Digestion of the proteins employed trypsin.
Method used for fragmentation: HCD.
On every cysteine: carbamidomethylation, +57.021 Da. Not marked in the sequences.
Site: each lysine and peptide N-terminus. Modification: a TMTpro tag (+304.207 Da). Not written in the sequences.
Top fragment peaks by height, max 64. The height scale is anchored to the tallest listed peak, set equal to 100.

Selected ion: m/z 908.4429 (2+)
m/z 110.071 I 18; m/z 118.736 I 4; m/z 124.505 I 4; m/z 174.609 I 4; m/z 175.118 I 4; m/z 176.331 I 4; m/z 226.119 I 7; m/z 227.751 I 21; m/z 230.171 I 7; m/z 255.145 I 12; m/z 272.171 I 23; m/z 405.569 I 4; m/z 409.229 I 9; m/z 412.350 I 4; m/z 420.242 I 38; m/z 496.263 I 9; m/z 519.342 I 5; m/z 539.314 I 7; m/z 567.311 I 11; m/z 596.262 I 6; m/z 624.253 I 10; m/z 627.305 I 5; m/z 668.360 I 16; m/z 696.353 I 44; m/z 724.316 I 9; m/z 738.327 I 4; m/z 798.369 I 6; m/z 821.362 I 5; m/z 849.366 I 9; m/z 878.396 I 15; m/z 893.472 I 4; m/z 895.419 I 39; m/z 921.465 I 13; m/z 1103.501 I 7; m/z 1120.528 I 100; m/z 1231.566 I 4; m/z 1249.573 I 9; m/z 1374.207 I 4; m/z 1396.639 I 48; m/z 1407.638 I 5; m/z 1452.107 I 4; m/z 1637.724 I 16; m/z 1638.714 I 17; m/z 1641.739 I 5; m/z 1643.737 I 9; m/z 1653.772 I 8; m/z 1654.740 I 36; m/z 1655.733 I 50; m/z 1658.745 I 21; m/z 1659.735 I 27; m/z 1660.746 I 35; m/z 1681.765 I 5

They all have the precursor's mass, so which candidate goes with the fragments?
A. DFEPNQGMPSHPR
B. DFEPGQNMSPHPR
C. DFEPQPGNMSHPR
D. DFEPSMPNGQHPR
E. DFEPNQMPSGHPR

Which one? C, DFEPQPGNMSHPR. Match counts for b and y ions: 12 for A, 11 for B, 16 for C, 11 for D and 11 for E.

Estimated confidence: 99%
Peak annotations: y1 175.118, y2 272.171, y3 409.229, y4 496.263, y5 627.305, y7 798.369, y8 895.419, y10 1120.528, y11 1249.573, y12 1396.639, b1 420.242, b2 567.311, b3 696.353, b5 921.465, b10 1407.638, b12 1641.739, y2-NH3 255.145, y6-NH3 724.316, y8-NH3 878.396, y10-NH3 1103.501, y11-H2O 1231.566, a2 539.314, a3 668.360, a5 893.472, int PQ 226.119, int PGNMSH 624.253, immonium H 110.071